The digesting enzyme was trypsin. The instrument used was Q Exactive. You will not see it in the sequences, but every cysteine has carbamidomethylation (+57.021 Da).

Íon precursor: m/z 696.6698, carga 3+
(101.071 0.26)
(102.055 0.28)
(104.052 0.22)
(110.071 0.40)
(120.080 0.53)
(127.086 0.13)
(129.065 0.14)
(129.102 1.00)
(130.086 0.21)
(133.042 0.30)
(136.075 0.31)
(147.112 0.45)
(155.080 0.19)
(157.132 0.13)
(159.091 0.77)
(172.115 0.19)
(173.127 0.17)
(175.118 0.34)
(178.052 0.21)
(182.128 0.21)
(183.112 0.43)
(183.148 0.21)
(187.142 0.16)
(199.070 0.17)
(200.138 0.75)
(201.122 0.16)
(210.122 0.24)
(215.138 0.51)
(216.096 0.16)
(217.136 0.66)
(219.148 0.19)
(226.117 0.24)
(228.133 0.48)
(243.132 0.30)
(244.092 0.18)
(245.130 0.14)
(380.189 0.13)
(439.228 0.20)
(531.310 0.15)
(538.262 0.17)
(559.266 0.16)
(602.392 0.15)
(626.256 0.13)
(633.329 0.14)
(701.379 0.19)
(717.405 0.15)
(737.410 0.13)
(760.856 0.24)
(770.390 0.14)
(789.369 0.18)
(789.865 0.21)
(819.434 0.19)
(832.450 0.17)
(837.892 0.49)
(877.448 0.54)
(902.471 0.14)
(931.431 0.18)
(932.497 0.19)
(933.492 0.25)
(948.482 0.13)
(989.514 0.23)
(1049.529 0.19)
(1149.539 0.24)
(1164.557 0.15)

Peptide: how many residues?
A total of 18 residues.

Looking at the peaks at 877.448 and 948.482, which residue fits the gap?
The gap amounts to 71.034; the matching residue is alanine (A) at residue mass 71.037.

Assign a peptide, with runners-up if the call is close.
1. QVWPGPQMDTAPNKSFER [99%]

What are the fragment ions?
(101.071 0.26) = a1
(102.055 0.28) = E immonium
(104.052 0.22) = M immonium
(110.071 0.40) = n/a
(120.080 0.53) = F immonium
(127.086 0.13) = n/a
(129.065 0.14) = n/a
(129.102 1.00) = n/a
(130.086 0.21) = n/a
(133.042 0.30) = n/a
(136.075 0.31) = n/a
(147.112 0.45) = n/a
(155.080 0.19) = n/a
(157.132 0.13) = n/a
(159.091 0.77) = W immonium
(172.115 0.19) = n/a
(173.127 0.17) = n/a
(175.118 0.34) = y1
(178.052 0.21) = n/a
(182.128 0.21) = n/a
(183.112 0.43) = n/a
(183.148 0.21) = n/a
(187.142 0.16) = n/a
(199.070 0.17) = n/a
(200.138 0.75) = a2
(201.122 0.16) = n/a
(210.122 0.24) = b2-H2O
(215.138 0.51) = n/a
(216.096 0.16) = n/a
(217.136 0.66) = n/a
(219.148 0.19) = n/a
(226.117 0.24) = y3^2
(228.133 0.48) = b2
(243.132 0.30) = n/a
(244.092 0.18) = n/a
(245.130 0.14) = n/a
(380.189 0.13) = int. PGPQ
(439.228 0.20) = y7^2
(531.310 0.15) = n/a
(538.262 0.17) = y4
(559.266 0.16) = n/a
(602.392 0.15) = n/a
(626.256 0.13) = int. PGPQMD
(633.329 0.14) = n/a
(701.379 0.19) = n/a
(717.405 0.15) = n/a
(737.410 0.13) = n/a
(760.856 0.24) = y13^2
(770.390 0.14) = n/a
(789.369 0.18) = y14^2
(789.865 0.21) = y14^2 isotope
(819.434 0.19) = n/a
(832.450 0.17) = n/a
(837.892 0.49) = y15^2
(877.448 0.54) = y7
(902.471 0.14) = n/a
(931.431 0.18) = n/a
(932.497 0.19) = n/a
(933.492 0.25) = n/a
(948.482 0.13) = y8
(989.514 0.23) = n/a
(1049.529 0.19) = y9
(1149.539 0.24) = n/a
(1164.557 0.15) = y10

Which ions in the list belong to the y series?
y1, y3, y4, y7, y8, y9, y10, y13, y14 and y15.